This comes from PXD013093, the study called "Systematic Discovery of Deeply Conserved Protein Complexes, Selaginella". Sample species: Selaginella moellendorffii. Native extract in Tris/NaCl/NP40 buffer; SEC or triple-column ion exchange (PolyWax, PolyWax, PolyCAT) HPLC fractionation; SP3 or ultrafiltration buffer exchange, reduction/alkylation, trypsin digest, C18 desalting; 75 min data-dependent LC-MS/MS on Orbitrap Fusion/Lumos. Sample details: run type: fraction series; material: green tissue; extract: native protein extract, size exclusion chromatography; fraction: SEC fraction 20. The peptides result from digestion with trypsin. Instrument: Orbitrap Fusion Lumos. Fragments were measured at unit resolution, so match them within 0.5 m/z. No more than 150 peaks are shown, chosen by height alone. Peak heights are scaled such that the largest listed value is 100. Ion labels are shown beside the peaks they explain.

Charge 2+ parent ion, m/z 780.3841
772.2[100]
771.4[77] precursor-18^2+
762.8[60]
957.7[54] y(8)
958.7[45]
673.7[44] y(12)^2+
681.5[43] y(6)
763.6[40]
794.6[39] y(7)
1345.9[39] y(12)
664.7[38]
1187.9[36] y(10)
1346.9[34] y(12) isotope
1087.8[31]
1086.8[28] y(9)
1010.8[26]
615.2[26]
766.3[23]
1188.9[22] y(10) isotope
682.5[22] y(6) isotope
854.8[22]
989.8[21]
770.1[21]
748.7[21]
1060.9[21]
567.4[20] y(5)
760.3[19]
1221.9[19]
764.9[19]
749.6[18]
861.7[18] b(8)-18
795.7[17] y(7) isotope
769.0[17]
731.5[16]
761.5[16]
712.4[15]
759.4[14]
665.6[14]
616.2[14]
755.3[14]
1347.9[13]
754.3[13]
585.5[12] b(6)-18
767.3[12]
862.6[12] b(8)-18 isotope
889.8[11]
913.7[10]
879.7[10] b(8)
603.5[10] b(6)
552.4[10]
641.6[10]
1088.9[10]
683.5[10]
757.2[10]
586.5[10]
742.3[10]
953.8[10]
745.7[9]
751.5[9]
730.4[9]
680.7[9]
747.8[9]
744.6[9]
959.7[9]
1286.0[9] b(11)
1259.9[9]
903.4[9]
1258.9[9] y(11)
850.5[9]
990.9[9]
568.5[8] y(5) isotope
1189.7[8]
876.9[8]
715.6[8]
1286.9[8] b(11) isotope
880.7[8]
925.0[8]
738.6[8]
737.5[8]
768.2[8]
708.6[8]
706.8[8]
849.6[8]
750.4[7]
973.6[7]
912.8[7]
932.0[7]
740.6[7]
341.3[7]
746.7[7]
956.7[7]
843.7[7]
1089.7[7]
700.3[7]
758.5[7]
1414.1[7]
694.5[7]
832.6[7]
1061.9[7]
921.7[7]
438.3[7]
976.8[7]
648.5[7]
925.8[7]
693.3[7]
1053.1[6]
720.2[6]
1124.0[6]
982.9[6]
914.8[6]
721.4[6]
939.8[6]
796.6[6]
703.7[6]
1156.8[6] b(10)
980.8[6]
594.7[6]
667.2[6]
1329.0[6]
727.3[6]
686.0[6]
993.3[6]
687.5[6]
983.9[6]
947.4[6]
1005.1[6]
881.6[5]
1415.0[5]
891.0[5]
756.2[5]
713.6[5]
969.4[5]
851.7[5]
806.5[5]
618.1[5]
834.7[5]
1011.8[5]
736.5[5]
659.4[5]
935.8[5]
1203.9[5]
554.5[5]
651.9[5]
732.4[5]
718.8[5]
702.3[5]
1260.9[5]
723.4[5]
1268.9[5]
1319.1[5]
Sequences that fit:
* TLSATEYLNYEGAK [0.99]
Mods: none
Measured neutral mass: 1558.754 Da
Residues whose order the peaks leave open: T1-L2, G12-K14